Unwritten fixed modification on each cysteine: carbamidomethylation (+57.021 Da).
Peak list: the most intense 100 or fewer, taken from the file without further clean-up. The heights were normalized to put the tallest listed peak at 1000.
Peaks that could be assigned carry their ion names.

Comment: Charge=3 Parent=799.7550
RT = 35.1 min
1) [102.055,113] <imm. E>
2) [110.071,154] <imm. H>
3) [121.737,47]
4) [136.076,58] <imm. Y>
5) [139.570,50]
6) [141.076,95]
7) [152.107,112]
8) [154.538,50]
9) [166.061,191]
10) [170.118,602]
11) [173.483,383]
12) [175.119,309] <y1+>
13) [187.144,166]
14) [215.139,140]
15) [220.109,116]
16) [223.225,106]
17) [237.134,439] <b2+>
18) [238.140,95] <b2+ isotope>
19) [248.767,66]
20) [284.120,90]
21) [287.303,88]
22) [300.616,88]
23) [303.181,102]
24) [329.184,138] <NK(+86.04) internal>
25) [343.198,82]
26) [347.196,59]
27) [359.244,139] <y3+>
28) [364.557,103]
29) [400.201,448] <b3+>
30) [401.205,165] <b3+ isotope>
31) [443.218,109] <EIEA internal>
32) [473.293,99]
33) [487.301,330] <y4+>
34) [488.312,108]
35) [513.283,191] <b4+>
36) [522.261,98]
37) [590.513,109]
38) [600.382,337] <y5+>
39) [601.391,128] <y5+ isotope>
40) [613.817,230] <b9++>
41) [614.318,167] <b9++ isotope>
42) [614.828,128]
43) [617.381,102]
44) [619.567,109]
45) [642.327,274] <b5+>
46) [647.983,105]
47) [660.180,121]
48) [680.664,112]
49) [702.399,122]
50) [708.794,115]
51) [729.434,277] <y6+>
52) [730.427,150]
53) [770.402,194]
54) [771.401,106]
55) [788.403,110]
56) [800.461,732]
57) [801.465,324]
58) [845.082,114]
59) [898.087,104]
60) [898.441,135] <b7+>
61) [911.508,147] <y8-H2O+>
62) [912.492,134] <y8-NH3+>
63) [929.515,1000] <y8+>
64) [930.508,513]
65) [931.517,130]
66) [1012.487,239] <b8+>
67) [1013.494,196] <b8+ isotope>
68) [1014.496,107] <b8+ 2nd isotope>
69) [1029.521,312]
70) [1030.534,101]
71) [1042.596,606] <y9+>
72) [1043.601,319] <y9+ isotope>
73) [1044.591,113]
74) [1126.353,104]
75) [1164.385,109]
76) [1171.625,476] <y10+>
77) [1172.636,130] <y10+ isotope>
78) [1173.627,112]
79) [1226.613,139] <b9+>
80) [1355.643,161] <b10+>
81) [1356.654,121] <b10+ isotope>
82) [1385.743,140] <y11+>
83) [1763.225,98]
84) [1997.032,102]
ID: VHYLEQQNK(+86.04)EIEAEIQALR [high, 90%]
Calculated mass: 2396.2336 Da; Mass error: +4.0 ppm; Share of listed intensity explained: 52%; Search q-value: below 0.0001; Protein: Neurofilament medium polypeptide (Nefm, P08553); Protein positions: 117-135; Organism: Mus musculus; Residues the ladder does not order: V1-H2, E12-A13, A17-L18

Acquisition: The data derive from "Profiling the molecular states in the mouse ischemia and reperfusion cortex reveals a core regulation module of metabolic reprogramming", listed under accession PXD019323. Organism(s): Mus musculus. The study examines how lactate accumulating during the ischemia stage of ischemic stroke affects brain injury through protein lysine lactylation. Label-free proteome and lactylproteome profiling compared mouse ischemic cortex from sham mice, mice after 6 h ischemia, and mice after 1.5 h ischemia plus 24 h reperfusion, with three replicates per group. Digestion of the proteins employed trypsin. Note that the data were acquired on Q Exactive Plus with HCD fragmentation.